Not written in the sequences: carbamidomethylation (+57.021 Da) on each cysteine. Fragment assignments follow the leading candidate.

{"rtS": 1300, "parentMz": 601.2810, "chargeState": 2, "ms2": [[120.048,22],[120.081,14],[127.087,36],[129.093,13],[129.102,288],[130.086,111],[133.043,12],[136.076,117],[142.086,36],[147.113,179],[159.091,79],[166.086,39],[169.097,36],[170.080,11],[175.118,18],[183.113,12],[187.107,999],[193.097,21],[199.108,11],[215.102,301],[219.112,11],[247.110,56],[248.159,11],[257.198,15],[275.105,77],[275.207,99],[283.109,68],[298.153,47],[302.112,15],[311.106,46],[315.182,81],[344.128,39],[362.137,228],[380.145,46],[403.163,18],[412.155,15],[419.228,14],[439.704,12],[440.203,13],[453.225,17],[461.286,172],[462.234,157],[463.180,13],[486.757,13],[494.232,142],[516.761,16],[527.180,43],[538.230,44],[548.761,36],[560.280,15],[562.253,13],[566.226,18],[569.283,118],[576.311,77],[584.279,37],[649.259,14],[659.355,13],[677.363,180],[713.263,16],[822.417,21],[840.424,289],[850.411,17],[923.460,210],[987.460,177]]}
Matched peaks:
147.113 → y1
275.207 → y2
461.286 → y3
576.311 → y4
677.363 → y5
840.424 → y6
987.460 → y7
494.232 → y7^2+
215.102 → b2
362.137 → b3
129.102 → y1-H2O
130.086 → y1-NH3
257.198 → y2-H2O
659.355 → y5-H2O
822.417 → y6-H2O
923.460 → y7-CH4SO
462.234 → y7-CH4SO^2+
344.128 → b3-H2O
562.253 → b5-CH4SO
187.107 → a2
569.283 → prec-CH4SO^2+
247.110 → int VM(ox)
283.109 → int M(ox)Y-CO
302.112 → int DW
311.106 → int M(ox)Y
315.182 → int WK
380.145 → int YTD
403.163 → int TDW
412.155 → int M(ox)YT
527.180 → int M(ox)YTD
566.226 → int YTDW
136.076 → imm(Y)
159.091 → imm(W)
Peptide: DVM(ox)YTDWKK (99%)
Modified residues: oxidation on M3; Chemical formula: C54H80N12O17S; Calculated monoisotopic mass: 1200.5485 Da; Protein's organism: Homo sapiens; Measured neutral mass: 1200.547 Da

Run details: The sample analysed here came from Homo sapiens. Recorded for this sample: material: urine; clinical group: healthy; extract: protein fraction (ultrafiltration retentate, digested); fraction: fraction 6; method: LC-MS/MS, Q Exactive. MS2 fragmentation method: HCD.